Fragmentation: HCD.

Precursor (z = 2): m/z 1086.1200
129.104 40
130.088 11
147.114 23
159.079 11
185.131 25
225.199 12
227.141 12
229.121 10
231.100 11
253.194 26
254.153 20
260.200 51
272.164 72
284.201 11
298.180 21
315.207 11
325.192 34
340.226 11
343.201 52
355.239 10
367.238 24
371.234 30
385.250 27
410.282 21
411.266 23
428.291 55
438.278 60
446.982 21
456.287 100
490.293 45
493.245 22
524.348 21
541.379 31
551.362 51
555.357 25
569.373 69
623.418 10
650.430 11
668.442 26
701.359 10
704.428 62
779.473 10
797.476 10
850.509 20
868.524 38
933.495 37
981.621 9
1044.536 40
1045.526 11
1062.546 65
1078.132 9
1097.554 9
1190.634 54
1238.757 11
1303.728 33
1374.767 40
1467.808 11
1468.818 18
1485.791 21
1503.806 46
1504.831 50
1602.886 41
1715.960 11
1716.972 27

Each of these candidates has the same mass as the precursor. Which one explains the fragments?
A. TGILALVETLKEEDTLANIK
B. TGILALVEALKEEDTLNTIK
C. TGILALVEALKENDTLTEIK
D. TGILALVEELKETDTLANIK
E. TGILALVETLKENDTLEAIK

The answer is TGILALVEALKENDTLTEIK, option C.

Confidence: 0.99
Fragment ions: b5 at 456.287, b3 at 272.164, b6 at 569.373, y9 at 1062.546, y6 at 704.428, b5-H2O at 438.278, a5 at 428.291, y10 at 1190.634, b6-H2O at 551.362, y2 at 260.200, y13 at 1503.806, y4 at 490.293, y14 at 1602.886, y12 at 1374.767, y9-H2O at 1044.536, y1-H2O at 129.104, b9 at 868.524, y8 at 933.495, y11 at 1303.728, a6 at 541.379, y3-H2O at 371.234, b4 at 385.250, b7 at 668.442, b11++ at 555.357, LA internal at 185.131, b4-H2O at 367.238, y1 at 147.114, y13-H2O at 1485.791, b9-H2O at 850.509, b3-H2O at 254.153, b14 iso1 at 1468.818, y15 at 1715.960, TE internal at 231.100, GIL internal at 284.201, b14 at 1467.808, y9-NH3 at 1045.526, b7-H2O at 650.430, b2 at 159.079, y1-NH3 at 130.088, b12 at 1238.757, GILA internal at 355.239, b8-H2O at 779.473, VE internal at 229.121